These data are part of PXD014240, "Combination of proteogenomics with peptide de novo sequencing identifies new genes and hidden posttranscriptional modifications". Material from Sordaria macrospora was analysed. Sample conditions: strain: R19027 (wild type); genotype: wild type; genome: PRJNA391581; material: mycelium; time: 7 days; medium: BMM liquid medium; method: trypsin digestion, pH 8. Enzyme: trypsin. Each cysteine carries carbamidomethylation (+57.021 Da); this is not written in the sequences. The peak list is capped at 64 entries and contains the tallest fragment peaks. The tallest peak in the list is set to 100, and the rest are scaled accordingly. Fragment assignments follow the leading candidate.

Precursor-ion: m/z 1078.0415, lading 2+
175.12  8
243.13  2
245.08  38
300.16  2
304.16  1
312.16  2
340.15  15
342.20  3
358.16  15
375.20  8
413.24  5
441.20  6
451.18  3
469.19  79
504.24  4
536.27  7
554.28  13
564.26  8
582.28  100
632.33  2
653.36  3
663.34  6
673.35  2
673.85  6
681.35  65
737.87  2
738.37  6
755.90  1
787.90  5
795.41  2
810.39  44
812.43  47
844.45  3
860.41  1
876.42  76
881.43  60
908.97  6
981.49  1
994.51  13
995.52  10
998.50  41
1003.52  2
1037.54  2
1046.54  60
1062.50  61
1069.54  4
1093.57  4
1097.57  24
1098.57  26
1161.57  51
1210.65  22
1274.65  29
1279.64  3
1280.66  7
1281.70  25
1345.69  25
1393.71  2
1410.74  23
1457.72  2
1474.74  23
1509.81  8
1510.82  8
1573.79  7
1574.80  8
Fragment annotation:
| m/z | ion |
|---|---|
| 175.12 | y(1) +R |
| 304.16 | y(2) +E |
| 375.20 | y(3) +A |
| 504.24 | y(4) +E |
| 632.33 | y(5) +K |
| 876.42 | y(7) +PM(ox) |
| 1062.50 | y(8) +W |
| 1161.57 | y(9) +V |
| 1274.65 | y(10) +I |
| 1345.69 | y(11) +A |
| 673.35 | y(11)++ |
| 1474.74 | y(12) +E |
| 737.87 | y(12)++ |
| 1573.79 | y(13) +V |
| 340.15 | b(3) +(pyro)-QID |
| 469.19 | b(4) +E |
| 582.28 | b(5) +L |
| 681.35 | b(6) +V |
| 810.39 | b(7) +E |
| 881.43 | b(8) +A |
| 994.51 | b(9) +I |
| 1093.57 | b(10) +V |
| 1279.64 | b(11) +W |
| 812.43 | y(7)-CH4SO |
| 998.50 | y(8)-CH4SO |
| 1097.57 | y(9)-CH4SO |
| 1281.70 | y(11)-CH4SO |
| 1410.74 | y(12)-CH4SO |
| 1457.72 | y(12)-NH3 |
| 1509.81 | y(13)-CH4SO |
| 451.18 | b(4)-H2O |
| 564.26 | b(5)-H2O |
| 663.34 | b(6)-H2O |
| 312.16 | a(3) |
| 441.20 | a(4) |
| 554.28 | a(5) |
| 1069.54 | parent-NH3++ |
| 243.13 | int EL |
| 245.08 | int DE |
| 300.16 | int VEA |
| 342.20 | int ELV |
| 358.16 | int IDE |
| 413.24 | int LVEA |
| 1510.82 | y(13)-CH4SO 13C |
| 1574.80 | y(13) 13C |
Assignment: (pyro)-QIDELVEAIVWPM(ox)KEAER [confident]
Modifications: cyclisation to pyroglutamate on the N-terminus and oxidation on M13; Precursor mass error: +0.8 ppm; Share of listed intensity explained: 85%; Cleavages seen: 14 of 17; Organism: Sordaria macrospora; Measured neutral mass: 2154.068 Da